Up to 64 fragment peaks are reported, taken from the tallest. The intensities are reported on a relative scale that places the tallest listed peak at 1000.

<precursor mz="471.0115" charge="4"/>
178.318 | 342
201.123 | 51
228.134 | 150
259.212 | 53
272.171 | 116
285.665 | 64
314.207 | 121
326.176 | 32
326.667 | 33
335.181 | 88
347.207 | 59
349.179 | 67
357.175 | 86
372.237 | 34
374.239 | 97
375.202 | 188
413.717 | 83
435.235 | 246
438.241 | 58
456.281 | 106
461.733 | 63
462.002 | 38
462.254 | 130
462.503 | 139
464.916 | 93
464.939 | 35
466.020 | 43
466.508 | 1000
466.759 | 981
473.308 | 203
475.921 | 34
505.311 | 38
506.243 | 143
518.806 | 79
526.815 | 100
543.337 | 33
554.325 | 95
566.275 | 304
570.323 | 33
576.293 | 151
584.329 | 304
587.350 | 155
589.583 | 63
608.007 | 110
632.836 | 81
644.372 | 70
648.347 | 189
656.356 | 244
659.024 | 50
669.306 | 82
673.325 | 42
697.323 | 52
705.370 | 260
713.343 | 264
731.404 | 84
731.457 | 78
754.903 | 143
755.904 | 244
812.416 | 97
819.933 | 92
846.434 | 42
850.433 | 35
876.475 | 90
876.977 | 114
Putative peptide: KIDVNGSDAHPLFVQLK
Estimated confidence: almost certain, 99%
Mods: none
Chemical formula: C85H137N23O25
Calculated monoisotopic mass: 1880.0156 Da
Mass error: +0.7 ppm
Share of listed intensity explained: 60%
Backbone bonds with an ion: 12 of 16
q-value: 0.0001
Precursor neutral mass: 1880.017 Da
Annotation: 526.815 (y9++) | 584.329 (y10++) | 656.356 (y12++) | 475.921 (y13+++) | 372.237 (z3) | 731.457 (z6) | 518.806 (z9++) | 648.347 (z12++) | 705.370 (z13++) | 754.903 (z14++) | 812.416 (z15++) | 456.281 (b4) | 570.323 (b5) | 285.665 (b5++) | 259.212 (c2) | 374.239 (c3) | 473.308 (c4) | 587.350 (c5) | 644.372 (c6) | 731.404 (c7) | 846.434 (c8) | 576.293 (c11++) | 632.836 (c12++) | 755.904 (c14++) | 819.933 (c15++) | 876.475 (c16++) | 349.179 (b7-NH3++) | 466.508 (precursor-H2O++++) | 466.759 (precursor-NH3++++) | 876.977 (c16++ isotope)
Probable second peptide in the scan: GGLFMYPR (2+), giving 228.134 (b3) | 272.171 (y2) | 375.202 (b4) | 435.235 (y3) | 506.243 (b5) | 566.275 (y4) | 669.306 (b6) | 713.343 (y5)

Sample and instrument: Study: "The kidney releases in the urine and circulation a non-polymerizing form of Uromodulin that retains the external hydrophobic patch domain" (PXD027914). Sample conditions: organism: Homo sapiens; method: Orbitrap Fusion Lumos, trypsin digest, EThcD. Cleavage enzyme: trypsin. Fragmentation mode: EThcD.